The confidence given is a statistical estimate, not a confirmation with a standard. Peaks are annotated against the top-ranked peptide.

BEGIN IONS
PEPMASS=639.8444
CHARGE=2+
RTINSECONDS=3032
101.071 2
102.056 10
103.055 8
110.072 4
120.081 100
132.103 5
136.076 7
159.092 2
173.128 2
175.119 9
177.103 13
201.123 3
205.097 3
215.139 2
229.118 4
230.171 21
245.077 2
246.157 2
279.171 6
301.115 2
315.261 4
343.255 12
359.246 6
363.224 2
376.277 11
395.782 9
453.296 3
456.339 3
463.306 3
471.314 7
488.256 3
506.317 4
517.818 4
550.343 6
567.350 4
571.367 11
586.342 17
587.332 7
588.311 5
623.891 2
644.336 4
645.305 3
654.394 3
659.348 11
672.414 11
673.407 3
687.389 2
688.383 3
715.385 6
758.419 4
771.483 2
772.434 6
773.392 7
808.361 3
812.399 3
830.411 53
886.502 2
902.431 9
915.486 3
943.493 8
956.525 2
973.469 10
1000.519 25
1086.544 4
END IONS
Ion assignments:
132.103 → y1 +L
279.171 → y2 +F
343.255 → b1 +(+229.16)-L
471.314 → b2 +Q
586.342 → b3 +D
715.385 → b4 +E
830.411 → b5 +D
943.493 → b6 +L
1000.519 → b7 +G
812.399 → b5-H2O
315.261 → a1
687.389 → a4
177.103 → internal GF-CO
201.123 → internal DL-CO
205.097 → internal GF
229.118 → internal DL
245.077 → internal DE
101.071 → Imm-Q
102.056 → Imm-E
120.081 → Imm-F
230.171 → intact tag
Shortlist:
- (+229.16)-LQDEDLGFL, probability 99%
Mods: a TMT 6/10/11-plex tag on the N-terminus
Formula: C55[13C]4H92N11[15N]O19
Error: +2.8 ppm
Share of listed intensity explained: 59%
Organism: Homo sapiens
Likely also present: (+229.16)-LLDTVDDM(+15.99)LANDIAR (3+), giving y1 175.119, y2 246.157, b2 456.339, b3 571.367, y5 588.311, y6 659.348, b4 672.414, b5 771.483, y7 772.434

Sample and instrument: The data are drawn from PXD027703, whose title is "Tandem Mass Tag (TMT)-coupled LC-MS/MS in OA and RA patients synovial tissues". Sample organism: Homo sapiens. Digestion protease: trypsin. The fragmentation method was HCD, and the measurements were made on Q Exactive.